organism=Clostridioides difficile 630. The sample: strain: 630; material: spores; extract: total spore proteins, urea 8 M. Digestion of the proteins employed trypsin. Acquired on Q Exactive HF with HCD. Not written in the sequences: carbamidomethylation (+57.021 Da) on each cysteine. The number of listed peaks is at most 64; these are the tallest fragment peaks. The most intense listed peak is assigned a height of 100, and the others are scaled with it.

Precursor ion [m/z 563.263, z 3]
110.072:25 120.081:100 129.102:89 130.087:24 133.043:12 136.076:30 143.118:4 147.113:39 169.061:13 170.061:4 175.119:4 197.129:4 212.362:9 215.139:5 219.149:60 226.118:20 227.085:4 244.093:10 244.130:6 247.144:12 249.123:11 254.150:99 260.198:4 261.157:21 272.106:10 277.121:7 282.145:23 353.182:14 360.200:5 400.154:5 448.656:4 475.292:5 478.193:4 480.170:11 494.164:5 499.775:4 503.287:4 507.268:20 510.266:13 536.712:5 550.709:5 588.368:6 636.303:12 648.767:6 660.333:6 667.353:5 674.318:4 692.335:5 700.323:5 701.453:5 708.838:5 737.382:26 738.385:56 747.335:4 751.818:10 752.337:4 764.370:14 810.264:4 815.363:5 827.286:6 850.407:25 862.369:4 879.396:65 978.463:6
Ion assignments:
147.113	y1 +K
261.157	y2 +N
475.292	y4 +TI
588.368	y5 +L
701.453	y6 +L
499.775	y8++ +HC
700.323	y12++
764.370	y13++ +K
827.286	b7
494.164	b8++ +C
550.709	b9++ +L
129.102	y1-H2O
130.087	y1-NH3
244.130	y2-NH3
272.106	b2-NH3
810.264	b7-NH3
648.767	b11-H2O++
133.043	a1
110.072	imm H
What it could be:
  CKGCSN[Ammonia-loss]HCLLTINK	70%
  anything else	30%